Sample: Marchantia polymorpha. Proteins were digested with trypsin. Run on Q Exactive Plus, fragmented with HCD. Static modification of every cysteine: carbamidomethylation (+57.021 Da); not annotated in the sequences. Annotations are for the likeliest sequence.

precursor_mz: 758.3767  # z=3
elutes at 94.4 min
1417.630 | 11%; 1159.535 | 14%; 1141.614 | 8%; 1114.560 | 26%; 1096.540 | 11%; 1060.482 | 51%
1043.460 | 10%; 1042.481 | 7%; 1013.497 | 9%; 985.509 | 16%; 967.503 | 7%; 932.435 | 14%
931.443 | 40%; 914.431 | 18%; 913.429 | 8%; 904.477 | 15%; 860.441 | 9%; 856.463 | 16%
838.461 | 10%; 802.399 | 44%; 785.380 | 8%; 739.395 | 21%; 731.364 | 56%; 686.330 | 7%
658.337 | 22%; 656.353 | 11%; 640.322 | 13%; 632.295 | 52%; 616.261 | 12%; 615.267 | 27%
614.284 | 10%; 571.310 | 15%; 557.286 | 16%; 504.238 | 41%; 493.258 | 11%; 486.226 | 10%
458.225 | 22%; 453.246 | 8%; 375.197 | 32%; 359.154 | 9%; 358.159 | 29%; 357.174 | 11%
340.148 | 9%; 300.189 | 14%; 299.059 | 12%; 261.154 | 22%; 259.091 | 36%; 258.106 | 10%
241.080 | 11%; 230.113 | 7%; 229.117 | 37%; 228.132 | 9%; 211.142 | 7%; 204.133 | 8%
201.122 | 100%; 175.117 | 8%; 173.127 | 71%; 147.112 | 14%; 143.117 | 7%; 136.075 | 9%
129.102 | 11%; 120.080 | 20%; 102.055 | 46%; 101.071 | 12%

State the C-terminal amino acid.
K (lysine).

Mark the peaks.
101.071 (Q immonium); 102.055 (E immonium); 129.102 (y1-18); 147.112 (y1); 173.127 (a2); 201.122 (b2); 204.133 (y2); 228.132 (int. VQ); 229.117 (int. EV); 230.113 (int. TQ); 241.080 (int. EE-18); 258.106 (int. QE); 259.091 (int. EE); 261.154 (y3); 300.189 (b3); 340.148 (int. VEE-18); 357.174 (int. QEV); 358.159 (int. VEE); 359.154 (int. TQE); 375.197 (y4); 458.225 (int. VTQE); 486.226 (y5-18); 504.238 (y5); 614.284 (y6-18); 615.267 (y6-17); 632.295 (y6); 640.322 (b6-18); 658.337 (b6); 731.364 (y7); 739.395 (b7-18); 785.380 (y8-17); 802.399 (y8); 838.461 (b8-18); 913.429 (y9-18); 931.443 (y9); 967.503 (b9-18); 985.509 (b9); 1042.481 (y10-18); 1043.460 (y10-17); 1060.482 (y10); 1096.540 (b10-18); 1114.560 (b10); 1417.630 (y13)

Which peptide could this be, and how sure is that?
#1 TVVTQEVVEEVEEAVQENGGK, probability 99%

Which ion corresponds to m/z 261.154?
m/z 261.154 is labelled y3, which refers to the last 3 residues (GGK), charge 1+.

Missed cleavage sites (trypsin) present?
Missed sites: 0.

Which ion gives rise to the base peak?
It is b2 at m/z 201.122: the first 2 residues (TV), charge 1+.

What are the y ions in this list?
y1, y2, y3, y4, y5, y6, y7, y8, y9, y10 and y13.